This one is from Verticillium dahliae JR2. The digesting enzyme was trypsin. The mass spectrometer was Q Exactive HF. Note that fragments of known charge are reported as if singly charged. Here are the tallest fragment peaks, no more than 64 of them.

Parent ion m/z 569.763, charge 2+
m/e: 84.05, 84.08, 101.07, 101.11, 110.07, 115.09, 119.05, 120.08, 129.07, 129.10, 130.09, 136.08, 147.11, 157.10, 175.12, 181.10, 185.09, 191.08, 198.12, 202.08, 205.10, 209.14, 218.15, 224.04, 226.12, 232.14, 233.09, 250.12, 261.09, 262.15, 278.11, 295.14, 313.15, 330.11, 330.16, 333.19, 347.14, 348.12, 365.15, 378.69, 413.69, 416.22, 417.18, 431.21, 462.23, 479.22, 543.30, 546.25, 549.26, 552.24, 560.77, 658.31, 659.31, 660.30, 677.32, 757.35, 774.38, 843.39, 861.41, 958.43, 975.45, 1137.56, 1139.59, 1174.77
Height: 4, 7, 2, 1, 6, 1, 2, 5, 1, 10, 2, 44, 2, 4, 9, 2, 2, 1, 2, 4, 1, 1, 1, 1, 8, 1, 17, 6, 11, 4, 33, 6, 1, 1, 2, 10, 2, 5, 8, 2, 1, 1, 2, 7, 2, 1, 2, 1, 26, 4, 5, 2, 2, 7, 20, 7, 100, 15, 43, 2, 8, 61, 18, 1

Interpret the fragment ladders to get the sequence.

The precursor m/z of 569.763 at charge 2+ translates to a neutral mass of 1137.511 Da.

y series read C-terminus first; origin at water plus a proton (19.018):
y1 175.12: +156.10 = R
y2 262.15: +87.03 = S
y3 333.19: +71.04 = A
y4 462.23: +129.04 = E
y5 549.26: +87.03 = S
y6 677.32: +128.06 = Q
y7 774.38: +97.06 = P
y8 861.41: +87.03 = S
y9 975.45: +114.04 = N
Gap between the last y ion and the whole peptide (MH+): 163.07 = Y

In the b series, reading runs from the N-terminus and begins at a proton (1.007):
b2 278.11: +277.10 = a gap that could be N + Y
b3 365.15: +87.04 = S

Matched to YNSPQSEASR, 1137.505 Da calc.

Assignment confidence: highly likely, 90%
Ion assignments:
y7	774.38
Y immonium	136.08
y8	861.41
b2	278.11
y5	549.26
y6	677.32
y8-H2O	843.39
b2-NH3	261.09
y3	333.19
y1	175.12
PQ internal	226.12
y9	975.45
b3	365.15
y6-NH3	660.30
y8 2+	431.21
y7-NH3	757.35
a2	250.12
SPQ-H2O internal	295.14
b3-NH3	348.12
y2	262.15
NS internal	202.08
SP-CO internal	157.10
E-H2O immonium	84.05
y4	462.23
y6-H2O 2+	330.16
SP internal	185.09
Q immonium	101.07
y6-H2O	659.31
y7-H2O 2+	378.69
b3-H2O	347.14
PQ-CO internal	198.12
y9-NH3	958.43
y9-H2O 2+	479.22
SPQ internal	313.15